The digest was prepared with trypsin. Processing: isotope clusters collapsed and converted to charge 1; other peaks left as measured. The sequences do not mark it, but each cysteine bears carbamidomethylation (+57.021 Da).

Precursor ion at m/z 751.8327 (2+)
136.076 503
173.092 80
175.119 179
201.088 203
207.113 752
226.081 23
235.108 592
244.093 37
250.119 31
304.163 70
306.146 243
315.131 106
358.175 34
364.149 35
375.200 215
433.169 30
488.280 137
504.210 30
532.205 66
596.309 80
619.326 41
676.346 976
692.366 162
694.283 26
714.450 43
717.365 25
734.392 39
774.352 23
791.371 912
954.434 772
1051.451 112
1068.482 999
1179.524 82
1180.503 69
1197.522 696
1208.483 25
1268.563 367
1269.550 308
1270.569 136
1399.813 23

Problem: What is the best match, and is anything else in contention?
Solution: AYAENYDGMIAER 99%

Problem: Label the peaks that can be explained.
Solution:
y1 175.119
y2 304.163
y3 375.200
y4 488.280
y5 619.326
y6 676.346
y7 791.371
y8 954.434
y9 1068.482
y10 1197.522
y11 1268.563
b2 235.108
b3 306.146
y3-NH3 358.175
y7-NH3 774.352
y9-NH3 1051.451
y10-H2O 1179.524
y10-NH3 1180.503
b5-NH3 532.205
b6-H2O 694.283
a2 207.113
int(AE-CO) 173.092
int(AE) 201.088
int(EN-H2O) 226.081
int(EN) 244.093
int(AEN) 315.131
int(YAE) 364.149
Imm-Y 136.076

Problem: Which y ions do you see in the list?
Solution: y1, y2, y3, y4, y5, y6, y7, y8, y9, y10 and y11.

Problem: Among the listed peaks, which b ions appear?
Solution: b2 and b3.

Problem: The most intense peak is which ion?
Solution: m/z 1068.482 is assigned as y9, that is, the last 9 residues (NYDGMIAER), charge 1+.

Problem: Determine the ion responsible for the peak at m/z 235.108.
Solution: The ion at m/z 235.108 is b2, corresponding to the first 2 residues (AY), charge 1+.